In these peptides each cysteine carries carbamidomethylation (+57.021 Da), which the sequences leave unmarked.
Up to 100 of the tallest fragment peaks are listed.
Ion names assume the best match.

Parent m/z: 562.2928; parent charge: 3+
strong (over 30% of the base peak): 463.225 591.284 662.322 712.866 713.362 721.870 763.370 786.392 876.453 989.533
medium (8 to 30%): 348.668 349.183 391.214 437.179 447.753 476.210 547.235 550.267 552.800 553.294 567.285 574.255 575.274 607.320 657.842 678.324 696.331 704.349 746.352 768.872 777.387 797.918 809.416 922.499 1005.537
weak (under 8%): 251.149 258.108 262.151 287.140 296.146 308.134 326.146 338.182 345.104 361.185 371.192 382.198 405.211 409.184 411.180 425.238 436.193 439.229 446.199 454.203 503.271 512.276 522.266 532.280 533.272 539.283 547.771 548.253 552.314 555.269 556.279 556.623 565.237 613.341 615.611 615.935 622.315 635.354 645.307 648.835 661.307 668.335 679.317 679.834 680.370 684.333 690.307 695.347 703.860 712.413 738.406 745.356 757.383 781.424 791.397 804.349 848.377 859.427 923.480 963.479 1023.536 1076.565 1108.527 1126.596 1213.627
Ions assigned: 262.151 -> y2 | 349.183 -> y3 | 463.225 -> y4 | 591.284 -> y5 | 296.146 -> y5(2+) | 662.322 -> y6 | 763.370 -> y7 | 876.453 -> y8 | 989.533 -> y9 | 1126.596 -> y10 | 1213.627 -> y11 | 607.320 -> y11(2+) | 657.842 -> y12(2+) | 721.870 -> y13(2+) | 786.392 -> y14(2+) | 371.192 -> b3 | 696.331 -> b6 | 348.668 -> b6(2+) | 809.416 -> b7 | 405.211 -> b7(2+) | 922.499 -> b8 | 512.276 -> b9(2+) | 446.199 -> y4-NH3 | 574.255 -> y5-NH3 | 287.140 -> y5-H2O(2+) | 745.356 -> y7-H2O | 859.427 -> y8-NH3 | 648.835 -> y12-H2O(2+) | 712.866 -> y13-H2O(2+) | 713.362 -> y13-NH3(2+) | 777.387 -> y14-H2O(2+) | 678.324 -> b6-H2O | 791.397 -> b7-H2O | 1005.537 -> b9-H2O | 503.271 -> b9-H2O(2+) | 1076.565 -> b10-H2O | 539.283 -> b10-NH3(2+) | 668.335 -> a6 | 781.424 -> a7 | 251.149 -> internal-HL | 258.108 -> internal-EQ | 308.134 -> internal-TSH-H2O | 326.146 -> internal-TSH | 338.182 -> internal-SHL | 439.229 -> internal-TSHL | 454.203 -> internal-QTSH
ID: LEQTSHLITAQNSSR (99%)
PTMs: none | Monoisotopic mass: 1683.8540 Da | Error: +1.5 ppm | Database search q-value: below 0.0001 | Protein: Radical SAM domain protein (MXAN_5172, Q1D1Z8) | Location: 60-74 | Precursor neutral mass: 1683.857 Da | Order not shown by the fragments: S14-R15

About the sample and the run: The sample derives from Myxococcus xanthus DK 1622. The sample: strain: DK1622 background; material: cells. The proteins were cleaved with trypsin. For these measurements the instrument was Orbitrap Exploris 480 and fragmentation was done by HCD.